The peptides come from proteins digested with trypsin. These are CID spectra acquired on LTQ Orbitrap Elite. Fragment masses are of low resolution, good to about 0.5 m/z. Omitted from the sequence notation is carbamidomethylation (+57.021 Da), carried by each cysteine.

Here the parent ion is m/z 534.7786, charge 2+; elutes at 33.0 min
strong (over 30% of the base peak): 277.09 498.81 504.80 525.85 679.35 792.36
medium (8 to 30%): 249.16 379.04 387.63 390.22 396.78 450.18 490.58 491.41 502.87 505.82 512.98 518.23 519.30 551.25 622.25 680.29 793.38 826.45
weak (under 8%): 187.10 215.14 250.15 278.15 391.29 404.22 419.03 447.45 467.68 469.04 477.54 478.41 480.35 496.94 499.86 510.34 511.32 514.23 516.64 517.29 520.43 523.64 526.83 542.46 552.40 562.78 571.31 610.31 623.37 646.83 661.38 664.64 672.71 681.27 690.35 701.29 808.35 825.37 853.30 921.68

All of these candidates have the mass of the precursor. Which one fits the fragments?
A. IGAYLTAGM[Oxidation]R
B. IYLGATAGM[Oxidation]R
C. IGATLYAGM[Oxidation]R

The answer is B, IYLGATAGM[Oxidation]R. A count of matched b and y ions gives 7 for A, 13 for B and 4 for C.

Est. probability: 98%
Peak assignments: a(2)+ = 249.16, b(2)+ = 277.09, y(3)+ = 379.04, y(8)-H2O++ = 387.63, b(3)+ = 390.22, y(8)++ = 396.78, y(4)+ = 450.18, b(5)+ = 518.23, prec-H2O++ = 525.85, y(5)+ = 551.25, y(5)+ isotope = 552.40, y(6)+ = 622.25, y(6)+ isotope = 623.37, y(7)+ = 679.35, y(7)+ isotope = 680.29, b(7)+ = 690.35, y(8)+ = 792.36, y(8)+ isotope = 793.38